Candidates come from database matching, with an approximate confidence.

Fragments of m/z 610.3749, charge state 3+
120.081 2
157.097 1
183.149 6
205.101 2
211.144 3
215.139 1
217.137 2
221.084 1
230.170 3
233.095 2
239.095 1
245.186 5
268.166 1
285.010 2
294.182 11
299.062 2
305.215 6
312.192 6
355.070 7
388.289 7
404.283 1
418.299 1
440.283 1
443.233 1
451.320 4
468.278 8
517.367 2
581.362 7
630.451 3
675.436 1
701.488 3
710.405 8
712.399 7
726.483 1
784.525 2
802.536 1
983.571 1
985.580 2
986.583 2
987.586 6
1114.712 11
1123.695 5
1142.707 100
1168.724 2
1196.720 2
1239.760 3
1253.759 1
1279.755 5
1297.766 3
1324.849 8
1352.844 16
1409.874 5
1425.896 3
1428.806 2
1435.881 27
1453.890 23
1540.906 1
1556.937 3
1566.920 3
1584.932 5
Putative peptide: [TMTpro]-YLEK[TMTpro]PITMLL - confident
Modifications: a TMTpro tag on the N-terminus and a TMTpro tag on K4 | Molecular formula: C74[13C]14H147N13[15N]4O21S | Cleavages seen: 8 of 9 | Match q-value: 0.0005 | Source protein: Dihydrolipoyllysine-residue acetyltransferase component of pyruvate dehydrogenase complex, mitochondrial (Dlat, Q8BMF4) | Taxon: Mus musculus | Measured neutral mass: 1828.103 Da
Fragment ions:
183.149	PI-CO internal
205.101	TM-CO internal
211.144	PI internal
215.139	IT internal
233.095	TM internal
245.186	y2
294.182	PIT-H2O internal
305.215	intact tag
312.192	PIT internal
440.283	a1
443.233	PITM internal
468.278	b1
581.362	b2
675.436	LEK[TMTpro] internal
710.405	b3
1114.712	a4
1142.707	b4
1239.760	b5
1324.849	a6
1352.844	b6
1425.896	a7
1435.881	b7-H2O
1453.890	b7
1556.937	a8
1566.920	b8-H2O
1584.932	b8

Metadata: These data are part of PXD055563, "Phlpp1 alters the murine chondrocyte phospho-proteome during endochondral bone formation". Sample: Mus musculus. Recorded for this sample: material: chondrocytes; extract: total protein (unenriched); fraction: 07. The protease used was trypsin. Tandem mass spectra were obtained on Orbitrap Fusion Lumos.